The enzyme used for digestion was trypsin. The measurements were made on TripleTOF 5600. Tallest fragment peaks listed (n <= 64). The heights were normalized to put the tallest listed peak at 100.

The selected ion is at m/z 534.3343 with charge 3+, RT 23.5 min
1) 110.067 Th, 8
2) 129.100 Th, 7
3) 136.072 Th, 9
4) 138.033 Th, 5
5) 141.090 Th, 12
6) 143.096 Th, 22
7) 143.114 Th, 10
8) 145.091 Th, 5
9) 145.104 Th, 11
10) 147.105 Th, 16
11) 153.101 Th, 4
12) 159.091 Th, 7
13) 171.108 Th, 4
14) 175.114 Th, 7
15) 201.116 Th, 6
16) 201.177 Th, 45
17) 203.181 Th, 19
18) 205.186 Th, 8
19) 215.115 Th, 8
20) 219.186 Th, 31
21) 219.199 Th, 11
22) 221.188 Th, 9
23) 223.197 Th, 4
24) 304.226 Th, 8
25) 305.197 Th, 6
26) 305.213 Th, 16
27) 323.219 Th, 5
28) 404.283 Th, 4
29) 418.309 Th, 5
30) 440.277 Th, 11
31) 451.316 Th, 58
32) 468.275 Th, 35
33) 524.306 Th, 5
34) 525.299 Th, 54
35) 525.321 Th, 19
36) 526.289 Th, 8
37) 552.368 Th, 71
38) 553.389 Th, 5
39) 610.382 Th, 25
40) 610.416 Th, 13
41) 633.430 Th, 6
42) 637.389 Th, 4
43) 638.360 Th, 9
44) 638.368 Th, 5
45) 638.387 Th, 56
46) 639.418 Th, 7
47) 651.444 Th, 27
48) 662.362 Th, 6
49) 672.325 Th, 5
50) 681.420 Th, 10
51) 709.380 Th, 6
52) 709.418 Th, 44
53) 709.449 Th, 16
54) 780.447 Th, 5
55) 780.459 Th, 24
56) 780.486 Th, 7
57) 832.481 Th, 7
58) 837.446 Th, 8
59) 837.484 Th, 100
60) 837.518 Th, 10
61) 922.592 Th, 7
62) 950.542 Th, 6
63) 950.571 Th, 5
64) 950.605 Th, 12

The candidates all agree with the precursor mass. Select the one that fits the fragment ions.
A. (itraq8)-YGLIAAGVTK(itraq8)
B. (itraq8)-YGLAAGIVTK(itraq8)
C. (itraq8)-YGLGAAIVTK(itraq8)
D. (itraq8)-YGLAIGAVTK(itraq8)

Option B.

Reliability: almost certain
Ions assigned: {"305.213": "tag ion", "440.277": "a_1", "451.316": "y_1", "468.275": "b_1", "525.299": "b_2", "552.368": "y_2", "610.382": "a_3", "633.430": "y_3-H2O", "638.387": "b_3", "651.444": "y_3", "709.418": "b_4", "780.459": "b_5", "837.484": "b_6", "950.571": "b_7"}